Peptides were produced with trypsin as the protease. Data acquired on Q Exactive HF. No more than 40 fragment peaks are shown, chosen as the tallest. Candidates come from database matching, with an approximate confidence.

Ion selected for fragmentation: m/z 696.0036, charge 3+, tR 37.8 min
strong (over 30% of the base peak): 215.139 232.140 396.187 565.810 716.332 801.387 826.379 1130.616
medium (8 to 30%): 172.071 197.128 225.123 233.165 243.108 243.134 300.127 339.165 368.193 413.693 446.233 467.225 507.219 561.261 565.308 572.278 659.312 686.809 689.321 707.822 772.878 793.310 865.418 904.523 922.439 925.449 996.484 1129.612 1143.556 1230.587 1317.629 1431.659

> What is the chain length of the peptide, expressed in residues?
Peptide length = 20 residues.

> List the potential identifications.
EINGAGINSSFAVHQDVDGR (99%)

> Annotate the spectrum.
172.071	internal NG
215.139	a2
225.123	b2-H2O
232.140	y2
243.108	internal NGA
243.134	b2
300.127	internal NGAG
339.165	b3-H2O
396.187	b4-H2O
413.693	y7^2
446.233	y4
467.225	b5-H2O
561.261	y5
572.278	y10^2
659.312	y12^2
689.321	y6
707.822	y13-NH3^2
716.332	y13^2
772.878	y14^2
801.387	y15^2
826.379	y7
865.418	y17^2
922.439	y18^2
925.449	y8
996.484	y9
1143.556	y10
1230.587	y11
1317.629	y12
1431.659	y13

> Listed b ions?
b2.